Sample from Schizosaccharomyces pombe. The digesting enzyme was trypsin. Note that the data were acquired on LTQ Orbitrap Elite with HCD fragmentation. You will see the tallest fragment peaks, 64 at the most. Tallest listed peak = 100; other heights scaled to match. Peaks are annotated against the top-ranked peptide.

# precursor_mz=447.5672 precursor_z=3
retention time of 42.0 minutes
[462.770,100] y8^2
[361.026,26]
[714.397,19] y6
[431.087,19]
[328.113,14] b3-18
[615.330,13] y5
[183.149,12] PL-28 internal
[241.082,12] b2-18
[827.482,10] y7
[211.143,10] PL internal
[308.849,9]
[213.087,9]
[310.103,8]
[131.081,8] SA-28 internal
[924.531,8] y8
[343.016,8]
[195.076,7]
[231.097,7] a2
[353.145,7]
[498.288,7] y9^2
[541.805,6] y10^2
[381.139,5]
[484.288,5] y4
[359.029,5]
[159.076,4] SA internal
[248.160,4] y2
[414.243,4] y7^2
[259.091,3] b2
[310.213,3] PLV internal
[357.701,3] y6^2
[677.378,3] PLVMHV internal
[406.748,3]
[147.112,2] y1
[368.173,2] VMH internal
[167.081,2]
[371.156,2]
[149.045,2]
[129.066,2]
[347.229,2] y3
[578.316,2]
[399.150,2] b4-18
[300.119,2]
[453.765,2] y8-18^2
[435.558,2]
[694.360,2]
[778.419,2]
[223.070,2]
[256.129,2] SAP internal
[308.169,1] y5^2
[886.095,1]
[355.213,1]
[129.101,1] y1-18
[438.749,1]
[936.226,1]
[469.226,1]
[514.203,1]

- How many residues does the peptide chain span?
  It has 12 residues.

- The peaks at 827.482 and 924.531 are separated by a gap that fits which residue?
  Between the peaks lies a gap of 97.049, matching proline (P), for which the residue mass is 97.053.

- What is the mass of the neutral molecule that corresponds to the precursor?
  M = (m/z − 1.00728) × 3 = 1339.680 Da.

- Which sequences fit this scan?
  EESAPLVMHVTK, 0.99

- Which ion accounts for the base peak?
  At m/z 462.770 the ion is y8^2, which denotes the last 8 residues (PLVMHVTK), charge 2+.

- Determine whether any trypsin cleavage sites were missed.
  None present.

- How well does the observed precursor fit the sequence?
  Computed m/z 447.5675, giving -0.6 ppm error.